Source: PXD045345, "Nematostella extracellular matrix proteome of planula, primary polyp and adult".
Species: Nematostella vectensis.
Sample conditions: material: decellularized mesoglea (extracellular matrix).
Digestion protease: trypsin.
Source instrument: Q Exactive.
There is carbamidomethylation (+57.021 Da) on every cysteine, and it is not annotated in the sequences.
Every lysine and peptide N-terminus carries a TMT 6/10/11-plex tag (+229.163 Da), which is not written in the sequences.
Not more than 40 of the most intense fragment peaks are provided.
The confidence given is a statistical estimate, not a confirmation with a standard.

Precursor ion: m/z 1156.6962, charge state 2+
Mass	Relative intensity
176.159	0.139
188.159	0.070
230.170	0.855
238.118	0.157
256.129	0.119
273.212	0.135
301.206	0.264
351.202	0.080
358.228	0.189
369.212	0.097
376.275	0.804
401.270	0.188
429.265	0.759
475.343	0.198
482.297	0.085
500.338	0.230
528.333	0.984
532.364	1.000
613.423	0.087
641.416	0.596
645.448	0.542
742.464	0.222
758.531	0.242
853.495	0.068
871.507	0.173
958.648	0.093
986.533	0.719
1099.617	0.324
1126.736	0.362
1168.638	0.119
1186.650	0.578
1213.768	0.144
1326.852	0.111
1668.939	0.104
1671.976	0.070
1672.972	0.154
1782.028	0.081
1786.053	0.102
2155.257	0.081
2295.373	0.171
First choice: AGAVITEDLSPASLIIGVK, probability 0.99
Chemical formula: C99[13C]8H184N22[15N]2O31; Precursor mass error: +0.4 ppm; Bond coverage: 16 of 18
Ion assignments: cleaved tag = 230.170 | internal SPA-H2O = 238.118 | internal SPA = 256.129 | a1 = 273.212 | b1 = 301.206 | b2 = 358.228 | internal LSPA = 369.212 | y1 = 376.275 | a3 = 401.270 | b3 = 429.265 | y2 = 475.343 | internal PASLI = 482.297 | a4 = 500.338 | b4 = 528.333 | y3 = 532.364 | a5 = 613.423 | b5 = 641.416 | y4 = 645.448 | b6 = 742.464 | y5 = 758.531 | b7-H2O = 853.495 | b7 = 871.507 | y7 = 958.648 | b8 = 986.533 | b9 = 1099.617 | y9 = 1126.736 | b10-H2O = 1168.638 | b10 = 1186.650 | y10 = 1213.768 | y11 = 1326.852 | y14 = 1671.976